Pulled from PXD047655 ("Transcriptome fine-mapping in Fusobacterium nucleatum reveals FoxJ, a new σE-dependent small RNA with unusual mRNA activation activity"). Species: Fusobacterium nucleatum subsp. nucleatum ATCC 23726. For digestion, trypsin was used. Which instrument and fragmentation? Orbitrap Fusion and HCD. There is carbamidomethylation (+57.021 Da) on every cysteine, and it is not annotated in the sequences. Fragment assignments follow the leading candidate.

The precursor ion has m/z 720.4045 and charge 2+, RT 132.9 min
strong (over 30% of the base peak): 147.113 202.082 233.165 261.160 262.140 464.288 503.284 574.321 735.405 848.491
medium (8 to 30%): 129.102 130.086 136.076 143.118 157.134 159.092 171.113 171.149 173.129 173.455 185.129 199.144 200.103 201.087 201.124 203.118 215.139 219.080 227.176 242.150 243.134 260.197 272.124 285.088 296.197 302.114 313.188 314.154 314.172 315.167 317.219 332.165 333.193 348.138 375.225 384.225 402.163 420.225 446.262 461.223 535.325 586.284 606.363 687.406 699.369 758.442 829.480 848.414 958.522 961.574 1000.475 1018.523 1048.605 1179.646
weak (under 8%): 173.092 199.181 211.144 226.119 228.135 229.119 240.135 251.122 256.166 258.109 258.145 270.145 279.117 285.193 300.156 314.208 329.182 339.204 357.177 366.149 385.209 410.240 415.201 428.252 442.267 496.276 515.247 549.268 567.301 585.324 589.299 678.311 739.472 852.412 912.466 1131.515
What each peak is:
147.113	y1 +K
260.197	y2 +L
317.219	y3 +G
464.288	y4 +F
535.325	y5 +A
606.363	y6 +A
735.405	y7 +E
848.491	y8 +I
961.574	y9 +I
1048.605	y10 +S
1179.646	y11 +M
261.160	b2 +LF
129.102	y1-H2O
130.086	y1-NH3
461.223	b4-H2O
233.165	a2
272.124	EAA internal
296.197	SII-H2O internal
314.154	MSI-H2O internal
314.172	IEA internal
314.208	SII internal
332.165	MSI internal
348.138	FMS-H2O internal
366.149	FMS internal
385.209	IEAA internal
Best hit: LFMSIIEAAFGLK [secure]
Chemical formula: C69H110N14O17S; Precursor error: +3.5 ppm; Matched intensity: 37%; Bonds covered: 11 of 12; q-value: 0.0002; Protein: Alanine:cation symporter family protein (DNF10_10105, A0A323U7V2); Location: 243-255; Stretches of unproven order: L1-F2
Likely interfering peptide: AIGSQEIWDMAEAALAGALDK, 3+, precursor 720.69. Ions: b2 185.129, b3 242.150, y2 262.140, b4 329.182, y3 375.225, y4 446.262, y5 503.284, y6 574.321, b6 586.284, y7 687.406, b7 699.369, y8 758.442, y9 829.480, y10 958.522, b9 1000.475, b10 1131.515